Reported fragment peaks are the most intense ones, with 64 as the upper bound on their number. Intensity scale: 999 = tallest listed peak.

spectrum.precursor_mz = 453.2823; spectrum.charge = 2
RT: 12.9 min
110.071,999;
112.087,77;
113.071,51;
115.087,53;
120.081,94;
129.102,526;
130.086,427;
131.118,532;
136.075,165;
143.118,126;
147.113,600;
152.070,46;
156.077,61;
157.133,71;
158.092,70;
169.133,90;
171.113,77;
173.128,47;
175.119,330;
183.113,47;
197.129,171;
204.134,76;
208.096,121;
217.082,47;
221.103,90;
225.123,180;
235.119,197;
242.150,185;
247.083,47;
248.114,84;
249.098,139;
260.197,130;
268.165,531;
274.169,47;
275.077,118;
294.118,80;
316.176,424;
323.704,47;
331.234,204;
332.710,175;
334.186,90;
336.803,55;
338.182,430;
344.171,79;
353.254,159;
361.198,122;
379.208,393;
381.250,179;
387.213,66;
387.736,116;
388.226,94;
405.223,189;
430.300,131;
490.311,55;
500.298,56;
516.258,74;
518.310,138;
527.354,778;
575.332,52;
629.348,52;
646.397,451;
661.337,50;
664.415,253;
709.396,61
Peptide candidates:
#1 LQHPVAIK - 0.65
#2 IQHPVAIK - 0.30
Annotation for the first candidate: imm(H) = 110.07; y1-18 = 129.10; y1-17 = 130.09; int(VA-28) = 143.12; y1 = 147.11; int(PV-28) = 169.13; int(VA) = 171.11; int(PV) = 197.13; b2-17 = 225.12; int(HP) = 235.12; b2 = 242.15; y2 = 260.20; int(PVA) = 268.17; y3 = 331.23; y6^2 = 332.71; int(HPV) = 334.19; b3-18 = 361.20; b3 = 379.21; int(PVAI) = 381.25; y7-17^2 = 388.23; int(HPVA) = 405.22; y4 = 430.30; y5 = 527.35; b5 = 575.33; y6 = 664.42

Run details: Peptides were generated by digestion with trypsin. Data were collected with HCD fragmentation on Q Exactive.